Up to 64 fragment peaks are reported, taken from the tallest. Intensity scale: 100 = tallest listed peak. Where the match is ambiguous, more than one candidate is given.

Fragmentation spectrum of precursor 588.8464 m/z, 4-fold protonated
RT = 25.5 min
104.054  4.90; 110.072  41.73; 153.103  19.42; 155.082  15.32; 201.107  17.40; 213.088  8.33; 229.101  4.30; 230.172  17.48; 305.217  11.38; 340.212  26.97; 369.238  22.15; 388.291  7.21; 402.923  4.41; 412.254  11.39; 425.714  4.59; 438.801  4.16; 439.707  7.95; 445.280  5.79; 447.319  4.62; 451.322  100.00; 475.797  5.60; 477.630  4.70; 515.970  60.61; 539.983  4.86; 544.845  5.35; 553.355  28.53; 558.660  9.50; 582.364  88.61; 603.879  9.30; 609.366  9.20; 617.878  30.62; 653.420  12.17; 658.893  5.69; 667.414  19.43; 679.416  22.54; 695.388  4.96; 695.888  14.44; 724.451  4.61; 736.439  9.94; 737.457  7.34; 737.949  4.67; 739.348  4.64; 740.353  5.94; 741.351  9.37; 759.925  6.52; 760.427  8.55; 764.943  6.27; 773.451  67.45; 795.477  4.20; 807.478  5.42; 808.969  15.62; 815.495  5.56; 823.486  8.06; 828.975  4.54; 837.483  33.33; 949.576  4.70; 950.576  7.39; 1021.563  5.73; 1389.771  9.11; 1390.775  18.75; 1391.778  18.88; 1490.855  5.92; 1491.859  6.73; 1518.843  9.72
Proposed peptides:
#1 (tmtpro)-K(tmtpro)RPDEVPDAGPMK(tmtpro) (99%)
Modified residues: a TMTpro tag on the N-terminus, a TMTpro tag on K1 and a TMTpro tag on K13
Calculated monoisotopic mass: 2351.3453 Da
Backbone bonds with an ion: 10 of 12
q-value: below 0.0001
Taxon: Mus musculus
Measured neutral mass: 2351.356 Da
Annotation:
ion	m/z
imm(M)	104.054
int(GP)	155.082
int(PM-CO)	201.107
int(PD)	213.088
int(PM)	229.101
cleaved tag	305.217
y3(2+)	340.212
b4(3+)	369.238
b5(3+)	412.254
b2-NH3(2+)	438.801
b6(3+)	445.280
b2(2+)	447.319
y1	451.322
b7(3+)	477.630
b8(3+)	515.970
b4-NH3(2+)	544.845
b4(2+)	553.355
b10(3+)	558.660
y2	582.364
b5-NH3(2+)	609.366
b5(2+)	617.878
b6-NH3(2+)	658.893
b6(2+)	667.414
y3	679.416
y4	736.439
b8-NH3(2+)	764.943
b8(2+)	773.451
y5	807.478
b9(2+)	808.969
b10-NH3(2+)	828.975
b10(2+)	837.483

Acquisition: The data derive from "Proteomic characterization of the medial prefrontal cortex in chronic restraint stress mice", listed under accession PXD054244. Origin (species): Mus musculus. The sample: material: medial prefrontal cortex. Proteins were subjected to digestion with trypsin. These spectra were measured on Orbitrap Fusion Lumos.